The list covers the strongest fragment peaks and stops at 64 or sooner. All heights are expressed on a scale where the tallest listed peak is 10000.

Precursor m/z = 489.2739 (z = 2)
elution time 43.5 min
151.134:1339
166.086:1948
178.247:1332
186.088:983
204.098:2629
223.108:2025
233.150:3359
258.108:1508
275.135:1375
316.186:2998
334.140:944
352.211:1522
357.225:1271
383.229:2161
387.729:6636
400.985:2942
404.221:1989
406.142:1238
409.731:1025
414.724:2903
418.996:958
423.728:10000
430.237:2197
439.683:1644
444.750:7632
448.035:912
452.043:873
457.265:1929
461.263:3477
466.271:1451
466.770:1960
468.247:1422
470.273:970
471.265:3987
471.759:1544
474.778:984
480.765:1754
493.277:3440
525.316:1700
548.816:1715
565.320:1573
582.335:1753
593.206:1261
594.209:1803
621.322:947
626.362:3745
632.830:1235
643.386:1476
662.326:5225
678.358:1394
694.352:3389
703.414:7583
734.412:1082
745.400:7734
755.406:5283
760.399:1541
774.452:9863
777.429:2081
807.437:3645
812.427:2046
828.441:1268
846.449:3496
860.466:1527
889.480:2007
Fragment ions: 233.150 y2, 621.322 y6, 734.412 y7, 357.225 b3, 525.316 b5, 582.335 b6, 745.400 b7, 846.449 b8, 423.728 b8++, 828.441 b8-H2O, 414.724 b8-H2O++, 480.765 p-NH3++
Peptide candidates: {"SRLPAGYTL": "very strong, 99%"}
Precursor error: -1.0 ppm
Matched intensity: 23%
Bond coverage: 6 of 8
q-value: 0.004
From protein: Ataxin-1-like (ATXN1L, P0C7T5)
Observed mass: 976.533 Da
Stretches of unproven order: S1-R2, P4-A5
Another precursor seems to contribute: HLIEPLANA [z=2] - 204.098 y2, 275.135 y3, 493.277 b4, 703.414 b6, 774.452 b7

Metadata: The sample was obtained from Homo sapiens. Digestion: none; peptides measured without protease treatment. Fragmentation | CID.